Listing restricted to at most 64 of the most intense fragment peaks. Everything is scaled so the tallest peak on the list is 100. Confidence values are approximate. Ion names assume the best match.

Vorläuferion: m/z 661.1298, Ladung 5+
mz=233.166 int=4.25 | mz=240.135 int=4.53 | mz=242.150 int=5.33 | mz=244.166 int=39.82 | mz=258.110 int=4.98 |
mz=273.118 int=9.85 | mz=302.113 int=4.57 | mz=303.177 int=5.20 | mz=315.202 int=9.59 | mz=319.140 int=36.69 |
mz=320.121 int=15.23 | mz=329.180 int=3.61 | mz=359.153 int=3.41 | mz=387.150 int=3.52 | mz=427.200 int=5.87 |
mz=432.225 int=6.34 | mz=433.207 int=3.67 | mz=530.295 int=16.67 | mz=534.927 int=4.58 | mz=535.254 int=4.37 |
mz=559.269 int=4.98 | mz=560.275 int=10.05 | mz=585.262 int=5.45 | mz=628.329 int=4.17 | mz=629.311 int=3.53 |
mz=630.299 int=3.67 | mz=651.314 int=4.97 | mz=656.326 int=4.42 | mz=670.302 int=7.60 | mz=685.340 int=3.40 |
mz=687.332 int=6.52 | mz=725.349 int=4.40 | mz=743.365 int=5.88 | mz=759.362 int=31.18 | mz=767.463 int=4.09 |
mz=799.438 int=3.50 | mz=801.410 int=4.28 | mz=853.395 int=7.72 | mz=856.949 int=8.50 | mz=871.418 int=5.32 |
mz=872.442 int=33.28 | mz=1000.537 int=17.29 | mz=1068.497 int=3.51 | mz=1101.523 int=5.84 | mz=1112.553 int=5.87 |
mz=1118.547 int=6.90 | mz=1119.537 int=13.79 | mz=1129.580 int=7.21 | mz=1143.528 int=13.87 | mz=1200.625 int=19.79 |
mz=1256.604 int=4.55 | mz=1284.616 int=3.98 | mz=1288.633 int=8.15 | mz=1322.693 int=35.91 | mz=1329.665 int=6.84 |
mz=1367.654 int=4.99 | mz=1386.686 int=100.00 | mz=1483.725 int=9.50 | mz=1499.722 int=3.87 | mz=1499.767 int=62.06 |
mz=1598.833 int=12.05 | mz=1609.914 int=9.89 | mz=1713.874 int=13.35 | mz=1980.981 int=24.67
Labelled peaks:
1386.686	y13
1499.767	y14
244.166	y2
319.140	b3
872.442	y8
759.362	y7
1980.981	y19-H2O
1200.625	y11
1000.537	y9
530.295	y5
1598.833	y15
560.275	b5
273.118	internal-SAN
315.202	y3
856.949	y16++
1129.580	y10
1118.547	b10
1329.665	y12
432.225	b4
743.365	b7-NH3
1112.553	y10-NH3
1101.523	b10-NH3
585.262	internal-PSQSAN
242.150	internal-IQ
258.110	internal-GEA
302.113	b3-NH3
656.326	y12-H2O++
1284.616	b12-H2O
1499.722	b14-H2O
329.180	internal-IQS
629.311	b6-H2O
387.150	internal-GEAQ[+0.9840]
359.153	internal-KDD
685.340	y13-NH3++
Top hit: NGFIQSLKDDPSQSANVLGEAQ[+0.9840]KLNDSQAPK via the M+1 peak
Assignment confidence: 45%
Lower-ranked matches: NGFIQSLKDDPSQ[+0.9840]SANVLGEAQ[+0.9840]KLNDSQAPK (15%); NGFIQSLKDDPSQSAN[+0.9840]VLGEAQ[+0.9840]KLNDSQAPK (15%); N[+0.9840]GFIQSLKDDPSQSANVLGEAQ[+0.9840]KLNDSQAPK (5%); anything else (20%)
From protein: Immunoglobulin G-binding protein A (spa, P38507); Location: 62-92; Taxon: Staphylococcus aureus

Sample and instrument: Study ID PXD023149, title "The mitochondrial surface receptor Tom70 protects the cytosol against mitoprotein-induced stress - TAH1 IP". Sample: Saccharomyces cerevisiae. The sample: material: cell lysate; extract: GFP-Trap immunoprecipitate. The protein sample was treated with trypsin for digestion. Acquisition instrument: Q Exactive HF. Fragment m/z values are singly charged equivalents where a charge could be assigned, and as recorded otherwise.